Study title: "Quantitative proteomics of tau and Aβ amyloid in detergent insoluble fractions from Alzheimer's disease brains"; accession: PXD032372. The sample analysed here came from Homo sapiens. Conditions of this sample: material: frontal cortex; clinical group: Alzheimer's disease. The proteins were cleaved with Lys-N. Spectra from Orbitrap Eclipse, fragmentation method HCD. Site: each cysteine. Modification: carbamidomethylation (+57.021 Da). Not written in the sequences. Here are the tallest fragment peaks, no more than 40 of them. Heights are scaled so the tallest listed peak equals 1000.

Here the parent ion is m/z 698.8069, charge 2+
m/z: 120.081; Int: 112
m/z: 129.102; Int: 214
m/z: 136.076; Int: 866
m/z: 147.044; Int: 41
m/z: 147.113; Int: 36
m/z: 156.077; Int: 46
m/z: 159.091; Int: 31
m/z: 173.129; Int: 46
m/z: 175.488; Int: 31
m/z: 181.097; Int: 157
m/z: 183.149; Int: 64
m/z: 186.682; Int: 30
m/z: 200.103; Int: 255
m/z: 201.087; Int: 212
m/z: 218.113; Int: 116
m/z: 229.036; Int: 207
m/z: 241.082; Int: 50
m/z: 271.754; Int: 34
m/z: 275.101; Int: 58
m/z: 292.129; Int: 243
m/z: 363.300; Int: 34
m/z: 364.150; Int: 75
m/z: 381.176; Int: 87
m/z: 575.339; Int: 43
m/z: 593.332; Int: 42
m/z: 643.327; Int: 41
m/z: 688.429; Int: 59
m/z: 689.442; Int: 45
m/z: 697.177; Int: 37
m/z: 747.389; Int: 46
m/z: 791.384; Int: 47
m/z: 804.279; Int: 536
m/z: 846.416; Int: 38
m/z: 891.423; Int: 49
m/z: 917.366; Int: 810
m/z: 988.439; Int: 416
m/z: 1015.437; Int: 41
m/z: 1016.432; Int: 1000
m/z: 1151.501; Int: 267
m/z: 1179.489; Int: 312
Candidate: (ac)-MDDREDLVYQA
Conf.: 90%
Other possibilities: nothing close
Modifications: acetylation on the N-terminus
Chemical formula: C58H89N15O23S
Precursor mass error: +1.1 ppm
Intensity explained: 76%
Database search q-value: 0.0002
Protein: 14-3-3 protein epsilon (YWHAE, P62258)
Species: Homo sapiens
Observed mass: 1395.599 Da
Order not fixed by the main ion series: M1-D6, Q10-A11
Annotated peaks: 136.076 Imm-Y | 200.103 y2-H2O | 201.087 y2-NH3 | 218.113 y2 | 292.129 int YQ | 364.150 y3-NH3 | 381.176 y3 | 593.332 y5 | 804.279 b6 | 917.366 b7 | 988.439 a8 | 1016.432 b8 | 1151.501 a9 | 1179.489 b9